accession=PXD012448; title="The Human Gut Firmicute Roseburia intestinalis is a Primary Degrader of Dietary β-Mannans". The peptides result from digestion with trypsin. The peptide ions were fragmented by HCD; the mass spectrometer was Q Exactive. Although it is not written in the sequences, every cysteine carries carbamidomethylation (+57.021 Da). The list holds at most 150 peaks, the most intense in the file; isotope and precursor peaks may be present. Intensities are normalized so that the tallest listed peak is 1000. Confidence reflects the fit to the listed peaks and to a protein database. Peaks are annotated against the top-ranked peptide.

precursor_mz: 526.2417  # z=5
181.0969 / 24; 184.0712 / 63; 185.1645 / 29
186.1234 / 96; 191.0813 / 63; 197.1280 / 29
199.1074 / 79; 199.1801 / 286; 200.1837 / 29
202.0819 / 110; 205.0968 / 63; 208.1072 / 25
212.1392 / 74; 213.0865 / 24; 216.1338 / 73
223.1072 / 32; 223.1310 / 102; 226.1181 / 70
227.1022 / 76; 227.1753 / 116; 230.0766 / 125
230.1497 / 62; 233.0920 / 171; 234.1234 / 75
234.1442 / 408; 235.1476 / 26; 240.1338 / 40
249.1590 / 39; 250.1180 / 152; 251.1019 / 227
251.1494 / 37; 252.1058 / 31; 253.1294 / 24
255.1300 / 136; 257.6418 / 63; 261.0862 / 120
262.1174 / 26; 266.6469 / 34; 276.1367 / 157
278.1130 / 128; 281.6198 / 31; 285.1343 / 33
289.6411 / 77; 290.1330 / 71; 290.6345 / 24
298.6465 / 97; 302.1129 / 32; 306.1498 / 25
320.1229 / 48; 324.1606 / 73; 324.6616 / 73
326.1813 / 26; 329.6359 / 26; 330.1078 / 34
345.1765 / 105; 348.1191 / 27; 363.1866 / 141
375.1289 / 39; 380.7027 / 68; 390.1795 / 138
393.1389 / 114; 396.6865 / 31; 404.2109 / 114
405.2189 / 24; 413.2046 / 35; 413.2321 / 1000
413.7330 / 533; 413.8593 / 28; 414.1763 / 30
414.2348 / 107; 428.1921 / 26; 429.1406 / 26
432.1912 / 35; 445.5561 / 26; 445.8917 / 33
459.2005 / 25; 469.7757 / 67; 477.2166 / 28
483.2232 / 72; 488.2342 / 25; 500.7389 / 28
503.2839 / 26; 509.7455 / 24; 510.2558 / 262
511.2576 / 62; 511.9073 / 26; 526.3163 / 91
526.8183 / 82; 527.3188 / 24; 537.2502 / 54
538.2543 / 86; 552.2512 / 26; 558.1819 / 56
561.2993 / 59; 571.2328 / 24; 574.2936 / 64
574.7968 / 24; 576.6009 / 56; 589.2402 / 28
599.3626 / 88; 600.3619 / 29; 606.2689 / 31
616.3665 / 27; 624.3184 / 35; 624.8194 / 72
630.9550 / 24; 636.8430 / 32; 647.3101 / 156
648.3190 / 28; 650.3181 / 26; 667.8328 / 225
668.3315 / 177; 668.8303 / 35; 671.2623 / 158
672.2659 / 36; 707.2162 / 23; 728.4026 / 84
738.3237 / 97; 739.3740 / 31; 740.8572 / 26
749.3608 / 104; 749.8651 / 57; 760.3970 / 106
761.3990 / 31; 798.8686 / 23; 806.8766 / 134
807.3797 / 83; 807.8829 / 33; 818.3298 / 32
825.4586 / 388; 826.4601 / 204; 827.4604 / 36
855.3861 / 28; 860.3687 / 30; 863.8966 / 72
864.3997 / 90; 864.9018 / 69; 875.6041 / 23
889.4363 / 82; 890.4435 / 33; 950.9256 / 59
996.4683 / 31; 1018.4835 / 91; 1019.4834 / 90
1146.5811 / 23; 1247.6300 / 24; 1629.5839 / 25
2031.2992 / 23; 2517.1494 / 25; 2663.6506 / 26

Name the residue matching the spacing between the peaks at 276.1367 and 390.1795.
Difference 114.0428, in line with asparagine (N) (residue mass 114.0429).

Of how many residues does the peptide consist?
21 residues in total.

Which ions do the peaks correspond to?
| m/z | ion |
|---|---|
| 234.14 | y2 |
| 510.26 | y4 |
| 667.83 | y11 2+ |
| 668.33 | y11 2+ isotope |
| 276.14 | b2 |
| 647.31 | y5 |
| 363.19 | y3 |
| 390.18 | b3 |
| 806.88 | y13 2+ |
| 393.14 | internal-YND |
| 760.40 | y6 |
| 345.18 | y3-H2O |
| 749.36 | y12 2+ |
| 738.32 | b6 |
| 1018.48 | y8 |
| 1019.48 | y8 isotope |
| 864.40 | y14 2+ isotope |
| 538.25 | y13 3+ |
| 807.38 | y13 2+ isotope |
| 889.44 | y7 |
| 212.14 | b2-CH4SO |
| 216.13 | y2-H2O |
| 324.16 | y5 2+ |
| 863.90 | y14 2+ |
| 864.90 | y14 2+ 2nd isotope |
| 380.70 | y6 2+ |
| 511.26 | y4 isotope |
| 749.87 | y12 2+ isotope |
| 537.25 | b4 |
| 668.83 | y11 2+ 2nd isotope |
| 624.32 | y10 2+ |
| 445.89 | y11 3+ isotope |
| 890.44 | y7 isotope |
| 807.88 | y13 2+ 2nd isotope |
| 761.40 | y6 isotope |
| 606.27 | b5-H2O |
| 414.18 | internal-HFE |
| 648.32 | y5 isotope |
| 500.74 | y8-H2O 2+ |
| 855.39 | y14-NH3 2+ |
| 445.56 | y11 3+ |
| 235.15 | y2 isotope |
| 326.18 | b3-CH4SO |
| 740.86 | y12-NH3 2+ |
| 488.23 | internal-TKEE |
| 1247.63 | y10 |
| 509.75 | y8 2+ |
| 1146.58 | y9 |

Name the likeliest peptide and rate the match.
M[Oxidation]KNFSNYNDYSTKEELHFESK
Conf.: 0.99
Alternative assignments: nothing close

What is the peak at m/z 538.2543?
The peak at m/z 538.2543 is the ion y13 3+, which here means the last 13 residues (DYSTKEELHFESK), charge 3+.

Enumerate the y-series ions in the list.
y2, y3, y4, y5, y6, y7, y8, y9, y10, y11, y12, y13 and y14.

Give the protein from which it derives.
Cys/Met metabolism PLP-dependent enzyme (mccB, C7GD73), residues 1 to 21.

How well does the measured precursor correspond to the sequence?
The theoretical value, m/z 526.2402, yields a relative error of +2.9 ppm.